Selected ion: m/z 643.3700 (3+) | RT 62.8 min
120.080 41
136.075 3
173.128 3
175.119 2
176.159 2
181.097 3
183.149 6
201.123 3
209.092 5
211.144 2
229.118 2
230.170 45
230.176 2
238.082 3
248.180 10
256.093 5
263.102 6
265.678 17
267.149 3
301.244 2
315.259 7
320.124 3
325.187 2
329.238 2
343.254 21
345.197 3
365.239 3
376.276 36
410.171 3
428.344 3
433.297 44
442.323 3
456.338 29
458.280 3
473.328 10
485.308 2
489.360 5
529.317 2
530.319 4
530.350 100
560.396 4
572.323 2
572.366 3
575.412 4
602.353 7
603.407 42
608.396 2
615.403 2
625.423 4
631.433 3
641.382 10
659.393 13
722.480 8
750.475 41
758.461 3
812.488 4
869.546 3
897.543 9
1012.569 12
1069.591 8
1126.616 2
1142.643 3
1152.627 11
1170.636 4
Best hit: (tmt)-LIFFFDGTVEPGK(tmt)
Posterior probability: 99%
Modifications: a TMT 6/10/11-plex tag on the N-terminus and a TMT 6/10/11-plex tag on K13
Calculated mass: 1927.0861 Da
Precursor error: +1.1 ppm
Share of listed intensity explained: 82%
Bonds covered: 12 of 12
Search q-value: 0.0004
Peak labels:
y1	376.28
y2	433.30
y3	530.35
y3++	265.68
y4	659.39
y5	758.46
b1	343.25
b2	456.34
b3	603.41
b4	750.48
b5	897.54
b6	1012.57
b7	1069.59
b8	1170.64
y4-H2O	641.38
b8-H2O	1152.63
a1	315.26
a2	428.34
a3	575.41
a4	722.48
a5	869.55
a8	1142.64
internal-TV-CO	173.13
internal-TV	201.12
internal-VE	229.12
internal-FD	263.10
internal-FDG	320.12
internal-FFD	410.17
immonium F	120.08
intact tag	230.17

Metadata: Sample species: Rattus norvegicus. Experimental condition: material: whole brain. Peptides were produced with trypsin as the protease. Spectra were recorded on Orbitrap Fusion using HCD fragmentation.